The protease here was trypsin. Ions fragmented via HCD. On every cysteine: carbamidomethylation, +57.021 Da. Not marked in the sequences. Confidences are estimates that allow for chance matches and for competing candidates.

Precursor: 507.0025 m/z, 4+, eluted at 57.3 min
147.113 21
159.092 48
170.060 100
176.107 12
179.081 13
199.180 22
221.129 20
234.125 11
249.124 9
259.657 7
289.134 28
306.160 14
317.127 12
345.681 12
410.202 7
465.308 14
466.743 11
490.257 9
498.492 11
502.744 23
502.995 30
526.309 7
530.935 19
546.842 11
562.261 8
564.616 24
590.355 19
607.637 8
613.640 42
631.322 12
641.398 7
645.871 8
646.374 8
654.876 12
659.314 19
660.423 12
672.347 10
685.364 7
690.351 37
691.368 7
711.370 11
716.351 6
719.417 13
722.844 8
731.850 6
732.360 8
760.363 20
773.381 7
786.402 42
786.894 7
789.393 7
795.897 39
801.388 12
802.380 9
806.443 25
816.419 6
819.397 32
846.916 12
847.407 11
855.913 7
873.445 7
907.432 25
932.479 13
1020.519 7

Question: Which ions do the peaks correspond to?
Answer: 147.113 (y(1)), 159.092 (Imm-W), 259.657 (y(5)++), 306.160 (a(2)), 345.681 (y(7)++), 410.202 (y(8)++), 466.743 (y(9)++), 502.744 (p-NH3++++), 502.995 (p-NH3++++ 13C), 530.935 (y(14)+++), 562.261 (int. REFE), 564.616 (y(15)+++), 613.640 (y(16)+++), 659.314 (b(10)-H2O++), 672.347 (y(7)-H2O), 690.351 (y(7)), 786.894 (y(14)-H2O++), 795.897 (y(14)++), 801.388 (y(8)-H2O), 819.397 (y(8)), 932.479 (y(9))

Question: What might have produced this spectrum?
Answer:
1) WFTPREFEIEGDRGASK (prob. 99%)